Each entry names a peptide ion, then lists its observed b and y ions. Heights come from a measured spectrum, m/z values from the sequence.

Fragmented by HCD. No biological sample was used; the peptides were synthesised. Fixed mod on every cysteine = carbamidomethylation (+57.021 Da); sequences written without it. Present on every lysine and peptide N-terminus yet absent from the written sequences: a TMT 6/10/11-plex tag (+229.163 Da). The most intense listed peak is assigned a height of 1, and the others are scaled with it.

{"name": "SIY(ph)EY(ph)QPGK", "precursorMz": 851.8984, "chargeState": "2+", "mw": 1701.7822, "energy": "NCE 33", "data": [[317.202, 0.28, "b(1)"], [376.276, 0.22, "y(1)"], [430.286, 0.32, "b(2)"], [433.297, 0.08, "y(2)"], [530.350, 1.00, "y(3)"], [658.409, 0.10, "y(4)"], [673.316, 0.13, "b(3)"], [802.359, 0.14, "b(4)"], [901.438, 0.09, "y(5)"], [1030.481, 0.05, "y(6)"], [1045.388, 0.08, "b(5)"], [1173.447, 0.24, "b(6)"], [1270.500, 0.01, "b(7)"], [1273.510, 0.11, "y(7)"], [1327.521, 0.04, "b(8)"], [1386.594, 0.04, "y(8)"]]}

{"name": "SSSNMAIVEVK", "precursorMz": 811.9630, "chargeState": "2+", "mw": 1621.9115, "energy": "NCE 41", "data": [[317.202, 0.29, "b(1)"], [376.276, 0.64, "y(1)"], [404.234, 0.16, "b(2)"], [475.344, 0.41, "y(2)"], [491.266, 0.18, "b(3)"], [604.387, 0.27, "y(3)"], [605.309, 0.66, "b(4)"], [703.455, 0.28, "y(4)"], [736.350, 0.62, "b(5)"], [807.387, 1.00, "b(6)"], [816.539, 0.12, "y(5)"], [887.576, 0.10, "y(6)"], [920.471, 0.49, "b(7)"], [1019.539, 0.20, "b(8)"], [1148.582, 0.19, "b(9)"], [1247.650, 0.03, "b(10)"], [1306.724, 0.02, "y(10)"]]}

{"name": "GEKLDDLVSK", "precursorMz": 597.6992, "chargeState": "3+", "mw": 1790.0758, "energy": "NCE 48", "data": [[287.192, 0.20, "b(1)"], [376.276, 0.34, "y(1)"], [387.250, 0.09, "b(3)++"], [416.234, 0.38, "b(2)"], [443.792, 0.04, "b(4)++"], [463.308, 0.61, "y(2)"], [501.305, 0.33, "b(5)++"], [558.819, 1.00, "b(6)++"], [562.376, 0.20, "y(3)"], [615.361, 0.09, "b(7)++"], [664.895, 0.01, "b(8)++"], [675.460, 0.16, "y(4)"], [773.492, 0.05, "b(3)"], [790.487, 0.08, "y(5)"], [905.514, 0.04, "y(6)"], [1001.603, 0.04, "b(5)"], [1018.598, 0.03, "y(7)"], [1116.630, 0.13, "b(6)"]]}

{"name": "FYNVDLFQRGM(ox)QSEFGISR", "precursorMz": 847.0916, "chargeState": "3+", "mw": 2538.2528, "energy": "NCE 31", "data": [[175.119, 0.21, "y(1)"], [262.151, 0.07, "y(2)"], [377.239, 0.18, "b(1)"], [432.257, 0.04, "y(4)"], [540.302, 0.07, "b(2)"], [579.325, 0.25, "y(5)"], [654.345, 0.11, "b(3)"], [706.880, 0.18, "b(9)++"], [708.367, 0.04, "y(6)"], [753.413, 0.07, "b(4)"], [795.400, 0.11, "y(7)"], [836.417, 0.82, "y(14)++"], [868.440, 1.00, "b(5)"], [872.938, 0.04, "b(12)++"], [893.931, 0.04, "y(15)++"], [923.458, 0.07, "y(8)"], [980.975, 0.21, "b(14)++"], [1000.486, 0.07, "y(17)++"], [1054.509, 0.04, "b(15)++"], [1082.018, 0.14, "y(18)++"], [1083.020, 0.14, "b(16)++"], [1127.515, 0.07, "y(10)"], [1128.593, 0.11, "b(7)"], [1183.078, 0.07, "b(18)++"]]}

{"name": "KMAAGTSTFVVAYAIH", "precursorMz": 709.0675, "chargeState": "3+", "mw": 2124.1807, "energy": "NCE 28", "data": [[156.077, 1.00, "y(1)"], [269.161, 0.25, "y(2)"], [294.218, 0.01, "b(1)++"], [340.198, 0.09, "y(3)"], [395.257, 0.04, "b(3)++"], [430.775, 0.06, "b(4)++"], [459.286, 0.02, "b(5)++"], [503.261, 0.05, "y(4)"], [509.810, 0.05, "b(6)++"], [553.326, 0.05, "b(7)++"], [574.298, 0.04, "y(5)"], [603.849, 0.16, "b(8)++"], [673.367, 0.04, "y(6)"], [677.384, 0.43, "b(9)++"], [726.918, 0.87, "b(10)++"], [772.435, 0.02, "y(7)"], [776.452, 0.63, "b(11)++"], [811.971, 0.95, "b(12)++"], [893.502, 0.24, "b(13)++"], [919.504, 0.02, "y(8)"], [929.021, 0.32, "b(14)++"], [985.563, 0.13, "b(15)++"], [1452.828, 0.01, "b(10)"]]}

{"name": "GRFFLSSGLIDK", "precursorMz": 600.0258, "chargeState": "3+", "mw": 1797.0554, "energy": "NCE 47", "data": [[222.150, 0.33, "b(2)++"], [287.192, 0.07, "b(1)"], [295.684, 0.07, "b(3)++"], [369.218, 0.09, "b(4)++"], [376.276, 1.00, "y(1)"], [425.760, 0.04, "b(5)++"], [443.293, 0.10, "b(2)"], [469.276, 0.06, "b(6)++"], [491.303, 0.66, "y(2)"], [512.792, 0.08, "b(7)++"], [531.324, 0.02, "y(8)++"], [541.303, 0.20, "b(8)++"], [590.361, 0.04, "b(3)"], [597.845, 0.05, "b(9)++"], [604.387, 0.27, "y(3)"], [717.471, 0.04, "y(4)"], [737.430, 0.04, "b(4)"], [774.492, 0.04, "y(5)"], [850.514, 0.02, "b(5)"], [861.524, 0.03, "y(6)"], [937.546, 0.01, "b(6)"], [948.556, 0.03, "y(7)"], [1024.578, 0.03, "b(7)"], [1081.599, 0.09, "b(8)"], [1194.683, 0.02, "b(9)"]]}